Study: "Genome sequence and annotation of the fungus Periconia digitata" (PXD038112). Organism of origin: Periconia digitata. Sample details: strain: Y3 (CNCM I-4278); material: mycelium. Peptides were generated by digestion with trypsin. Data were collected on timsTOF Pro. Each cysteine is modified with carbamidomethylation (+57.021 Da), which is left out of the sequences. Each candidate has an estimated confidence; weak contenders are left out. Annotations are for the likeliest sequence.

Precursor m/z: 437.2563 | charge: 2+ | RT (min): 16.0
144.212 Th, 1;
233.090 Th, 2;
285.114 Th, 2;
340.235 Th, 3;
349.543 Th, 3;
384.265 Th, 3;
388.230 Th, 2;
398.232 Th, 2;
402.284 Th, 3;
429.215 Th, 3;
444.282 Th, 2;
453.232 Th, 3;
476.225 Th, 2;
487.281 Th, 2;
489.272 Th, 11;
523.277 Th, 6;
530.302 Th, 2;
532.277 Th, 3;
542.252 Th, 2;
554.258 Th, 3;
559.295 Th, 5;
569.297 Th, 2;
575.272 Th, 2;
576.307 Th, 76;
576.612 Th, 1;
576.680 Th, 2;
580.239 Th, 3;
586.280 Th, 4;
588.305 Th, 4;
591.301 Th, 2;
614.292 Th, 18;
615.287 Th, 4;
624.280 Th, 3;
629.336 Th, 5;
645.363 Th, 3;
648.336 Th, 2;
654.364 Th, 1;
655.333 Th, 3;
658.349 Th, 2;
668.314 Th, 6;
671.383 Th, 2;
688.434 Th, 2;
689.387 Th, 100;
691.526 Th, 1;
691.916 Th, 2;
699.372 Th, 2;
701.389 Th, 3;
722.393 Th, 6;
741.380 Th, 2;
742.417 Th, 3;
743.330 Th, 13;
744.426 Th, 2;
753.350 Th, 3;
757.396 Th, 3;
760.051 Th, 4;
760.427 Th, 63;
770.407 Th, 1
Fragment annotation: 689.387 y6, 576.307 y5, 760.427 y7, 489.272 y4, 742.417 y7-H2O, 671.383 y6-H2O, 388.230 y3
Hits:
* LALSTNVR, probability 0.99
Modifications: none | Formula: C37H68N12O12 | Theoretical neutral mass: 872.5080 Da | Mass error: -11.3 ppm | Bond coverage: 5 of 7 | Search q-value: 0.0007 | Protein: Hyaluronan/mRNA-binding protein domain-containing protein (PDIGIT_LOCUS6114, A0A9W4XIP1) | Residues: 190-197 | Observed mass: 872.498 Da